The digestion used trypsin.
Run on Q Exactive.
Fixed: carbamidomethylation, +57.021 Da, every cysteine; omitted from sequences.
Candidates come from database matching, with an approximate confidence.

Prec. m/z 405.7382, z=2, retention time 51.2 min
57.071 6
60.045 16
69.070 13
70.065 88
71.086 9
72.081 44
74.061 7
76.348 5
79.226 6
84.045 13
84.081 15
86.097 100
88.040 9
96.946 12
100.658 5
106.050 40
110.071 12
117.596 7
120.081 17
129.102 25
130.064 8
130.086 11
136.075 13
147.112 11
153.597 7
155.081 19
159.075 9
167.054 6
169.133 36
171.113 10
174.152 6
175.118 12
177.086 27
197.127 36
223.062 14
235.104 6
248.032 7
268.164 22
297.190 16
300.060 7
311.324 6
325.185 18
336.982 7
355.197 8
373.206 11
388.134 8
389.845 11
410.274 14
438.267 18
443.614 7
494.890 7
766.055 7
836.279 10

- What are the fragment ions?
  y1 +S at 106.050, y2 +A at 177.086, y4 +PV at 373.206, b2 +LG at 171.113, b3 +P at 268.164, b4 +G at 325.185, b5 +I at 438.267, y1-H2O at 88.040, y2-H2O at 159.075, y4-H2O at 355.197, a4 at 297.190, a5 at 410.274, internal GP at 155.081, internal PV-CO at 169.133, internal PV at 197.127, S immonium at 60.045, P immonium at 70.065, V immonium at 72.081, L/I immonium at 86.097

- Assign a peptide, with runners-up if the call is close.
  LGPGIPVAS
Chance of being right: 99%

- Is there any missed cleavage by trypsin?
  There are none.

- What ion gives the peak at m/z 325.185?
  m/z 325.185 is labelled b4, which refers to the first 4 residues (LGPG), charge 1+.

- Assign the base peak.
  What appears at m/z 86.097 is L/I immonium, namely the immonium ion of leucine or isoleucine.